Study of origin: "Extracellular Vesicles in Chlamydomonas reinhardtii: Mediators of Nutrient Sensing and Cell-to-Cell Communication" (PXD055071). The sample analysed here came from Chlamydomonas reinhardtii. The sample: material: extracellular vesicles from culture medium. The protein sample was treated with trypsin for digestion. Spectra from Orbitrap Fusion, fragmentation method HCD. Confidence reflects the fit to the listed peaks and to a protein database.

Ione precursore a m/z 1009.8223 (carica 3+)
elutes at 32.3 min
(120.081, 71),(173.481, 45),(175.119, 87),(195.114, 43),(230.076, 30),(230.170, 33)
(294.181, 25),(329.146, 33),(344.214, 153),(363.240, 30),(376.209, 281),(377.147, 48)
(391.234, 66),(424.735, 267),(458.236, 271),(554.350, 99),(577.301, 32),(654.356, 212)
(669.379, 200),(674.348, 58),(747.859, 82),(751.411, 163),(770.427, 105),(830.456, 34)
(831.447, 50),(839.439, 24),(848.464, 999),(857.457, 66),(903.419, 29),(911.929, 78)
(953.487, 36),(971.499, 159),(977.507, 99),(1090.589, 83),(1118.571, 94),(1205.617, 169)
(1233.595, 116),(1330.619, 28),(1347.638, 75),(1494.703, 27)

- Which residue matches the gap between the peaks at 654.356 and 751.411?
  A residue mass of 97.053, that of proline (P), matches the observed gap of 97.055.

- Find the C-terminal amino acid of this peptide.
  R = arginine.

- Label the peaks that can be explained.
    120.08 immonium F
  175.12 y1
  195.11 internal PP
  230.08 internal DN
  230.17 intact tag
  294.18 internal PPV
  329.15 internal DNV
  344.21 b1
  376.21 y7^2
  377.15 internal NFD
  391.23 internal PPPV
  424.74 y8^2
  458.24 y4
  554.35 b3
  577.30 internal PPVPAD
  654.36 y6
  669.38 b4
  751.41 y7
  770.43 b5
  830.46 y8-18
  839.44 b6-18
  848.46 y8
  857.46 b6
  953.49 b7-18
  971.50 b7
  977.51 y9
  1090.59 y10
  1118.57 b8
  1205.62 y11
  1233.60 b9
  1330.62 b10-17
  1347.64 b10
  1494.70 b11

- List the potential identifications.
  #1 [TMT6plex]-NPLDTSNFDNFDNVDLEPPPVPADR (prob. 0.99)